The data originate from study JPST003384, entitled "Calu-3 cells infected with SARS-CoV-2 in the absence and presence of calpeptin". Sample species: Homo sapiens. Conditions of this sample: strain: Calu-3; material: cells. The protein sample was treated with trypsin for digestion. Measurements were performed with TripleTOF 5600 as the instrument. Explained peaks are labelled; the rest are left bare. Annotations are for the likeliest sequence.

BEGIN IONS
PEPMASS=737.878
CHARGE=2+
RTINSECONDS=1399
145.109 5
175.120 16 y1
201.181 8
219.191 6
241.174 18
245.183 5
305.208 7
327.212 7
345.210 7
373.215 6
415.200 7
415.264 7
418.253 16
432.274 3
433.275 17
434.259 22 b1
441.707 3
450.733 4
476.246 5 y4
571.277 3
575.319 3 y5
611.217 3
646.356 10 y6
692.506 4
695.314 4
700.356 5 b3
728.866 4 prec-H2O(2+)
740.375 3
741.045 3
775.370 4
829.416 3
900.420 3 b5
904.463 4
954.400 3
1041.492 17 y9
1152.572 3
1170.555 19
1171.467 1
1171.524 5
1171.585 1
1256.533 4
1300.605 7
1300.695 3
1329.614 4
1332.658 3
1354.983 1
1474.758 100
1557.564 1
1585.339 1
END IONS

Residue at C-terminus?
Arginine, written R.

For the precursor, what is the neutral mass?
1473.741 Da; that is (m/z − 1.00728) times 2.

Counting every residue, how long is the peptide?
Length: 10 residues.

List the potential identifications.
#1 [iTRAQ8plex]-EHEEAVSVDR: 99%

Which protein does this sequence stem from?
S-methyl-5'-thioadenosine phosphorylase (MTAP, Q13126), residues 226 to 235.

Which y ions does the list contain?
y1, y4, y5, y6 and y9.

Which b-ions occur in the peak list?
b1, b3 and b5.